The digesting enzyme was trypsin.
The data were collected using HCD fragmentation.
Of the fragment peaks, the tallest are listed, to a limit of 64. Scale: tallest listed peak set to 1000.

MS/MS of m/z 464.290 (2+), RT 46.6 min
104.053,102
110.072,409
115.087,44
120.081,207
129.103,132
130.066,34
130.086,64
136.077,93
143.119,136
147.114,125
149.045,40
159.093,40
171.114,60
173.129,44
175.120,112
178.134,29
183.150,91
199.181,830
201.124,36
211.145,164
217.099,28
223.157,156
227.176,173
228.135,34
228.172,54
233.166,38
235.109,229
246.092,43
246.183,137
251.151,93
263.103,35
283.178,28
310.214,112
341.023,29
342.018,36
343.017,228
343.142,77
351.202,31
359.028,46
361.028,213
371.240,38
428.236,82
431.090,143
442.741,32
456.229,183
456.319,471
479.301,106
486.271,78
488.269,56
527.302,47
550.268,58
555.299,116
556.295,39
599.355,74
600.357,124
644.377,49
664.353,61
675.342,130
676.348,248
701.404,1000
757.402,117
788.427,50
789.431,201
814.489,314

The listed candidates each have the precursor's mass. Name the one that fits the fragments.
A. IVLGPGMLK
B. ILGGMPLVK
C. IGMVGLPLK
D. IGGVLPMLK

B
b and y ion matches: 2 for A, 8 for B, 3 for C and 4 for D.

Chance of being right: 0.99
Assigned peaks: 701.404: y7 | 199.181: a2 | 456.319: y4 | 814.489: y8 | 227.176: b2 | 246.183: y2 | 129.103: y1-H2O | 147.114: y1 | 310.214: int(PLV) | 104.053: Imm-M | 343.142: int(GGMP) | 130.086: y1-NH3 | 228.172: y2-H2O | 644.377: y6 | 246.092: int(GGM) | 228.135: int(LGG) | 351.202: y7^2